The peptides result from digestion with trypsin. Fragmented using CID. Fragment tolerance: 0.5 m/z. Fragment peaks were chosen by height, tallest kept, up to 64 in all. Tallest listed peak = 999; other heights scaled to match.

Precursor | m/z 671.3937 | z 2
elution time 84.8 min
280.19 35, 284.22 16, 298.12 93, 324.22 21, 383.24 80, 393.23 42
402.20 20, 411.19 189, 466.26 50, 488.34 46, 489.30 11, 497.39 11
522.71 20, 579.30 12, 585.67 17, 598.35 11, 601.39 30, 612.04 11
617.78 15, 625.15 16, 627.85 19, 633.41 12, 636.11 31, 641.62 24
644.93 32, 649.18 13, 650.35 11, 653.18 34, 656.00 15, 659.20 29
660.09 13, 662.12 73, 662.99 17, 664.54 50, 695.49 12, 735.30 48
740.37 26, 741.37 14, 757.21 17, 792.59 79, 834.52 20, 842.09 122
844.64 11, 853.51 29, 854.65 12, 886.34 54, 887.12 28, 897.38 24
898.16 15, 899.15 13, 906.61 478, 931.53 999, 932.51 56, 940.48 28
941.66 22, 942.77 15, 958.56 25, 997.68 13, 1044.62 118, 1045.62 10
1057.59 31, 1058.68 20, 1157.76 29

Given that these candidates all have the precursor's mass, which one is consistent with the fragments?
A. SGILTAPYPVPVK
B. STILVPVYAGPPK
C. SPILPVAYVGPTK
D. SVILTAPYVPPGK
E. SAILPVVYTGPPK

SPILPVAYVGPTK, listed as C.

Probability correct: 0.99
Assigned peaks: b3-H2O+ at 280.19, b3+ at 298.12, a4+ at 383.24, b4-H2O+ at 393.23, y4+ at 402.20, b4+ at 411.19, y9++ at 466.26, y6+ at 664.54, y7+ at 735.30, y8+ at 834.52, y9+ at 931.53, y9+ isotope at 932.51, b9+ at 940.48, y10+ at 1044.62, y10+ isotope at 1045.62, y11+ at 1157.76